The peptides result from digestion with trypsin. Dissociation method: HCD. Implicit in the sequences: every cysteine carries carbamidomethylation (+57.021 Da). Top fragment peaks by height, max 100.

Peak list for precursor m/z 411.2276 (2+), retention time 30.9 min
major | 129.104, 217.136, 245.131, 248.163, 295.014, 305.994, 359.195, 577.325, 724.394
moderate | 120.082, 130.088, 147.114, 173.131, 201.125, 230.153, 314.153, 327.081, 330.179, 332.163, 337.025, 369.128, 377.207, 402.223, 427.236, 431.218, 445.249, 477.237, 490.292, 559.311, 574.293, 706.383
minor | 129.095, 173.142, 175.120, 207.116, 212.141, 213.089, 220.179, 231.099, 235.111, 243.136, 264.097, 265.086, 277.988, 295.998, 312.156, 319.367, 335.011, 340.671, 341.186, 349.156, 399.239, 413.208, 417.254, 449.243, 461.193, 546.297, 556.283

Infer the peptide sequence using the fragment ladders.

For precursor m/z 411.2276 and charge 2+: neutral mass 820.441 Da.

y series | from C-terminus | start H2O + H+ (19.018):
y1 147.114: +128.096 = K
y2 248.163: +101.049 = T
y3 377.207: +129.044 = E
y4 490.292: +113.085 = L/I
y5 577.325: +87.033 = S
y6 724.394: +147.069 = F
The last y ion falls 97.05 short of MH+, which corresponds to P

With a proton (1.007) as the starting point, the b ladder from the N-terminus reads:
b2 245.131: +244.124 = a gap that could be F + P, or L/I + M
b3 332.163: +87.032 = S
b4 445.249: +113.086 = L/I
b5 574.293: +129.044 = E
Interval from the last b ion to the full peptide (MH+ less H2O): 229.14 = a gap that could be K + T

The spectrum is assigned to PFSIETK, calculated mass 820.433 Da. The masses do not tell L from I, so that choice is not read from the ladders.

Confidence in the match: 0.99
Fragment matches: F immonium = 120.082, y1-H2O+ = 129.104, y1-NH3+ = 130.088, y1+ = 147.114, SI-CO internal = 173.131, SI internal = 201.125, FS-CO internal = 207.116, ET-H2O internal = 213.089, a2+ = 217.136, y2-H2O+ = 230.153, ET internal = 231.099, FS internal = 235.111, IE internal = 243.136, b2+ = 245.131, y2+ = 248.163, b3-H2O+ = 314.153, b3+ = 332.163, y3-H2O+ = 359.195, y3+ = 377.207, precursor-H2O++ = 402.223, a4+ = 417.254, b4-H2O+ = 427.236, SIET internal = 431.218, b4+ = 445.249, FSIE internal = 477.237, y4+ = 490.292, a5+ = 546.297, b5-H2O+ = 556.283, y5-H2O+ = 559.311, b5+ = 574.293, y5+ = 577.325, y6-H2O+ = 706.383, y6+ = 724.394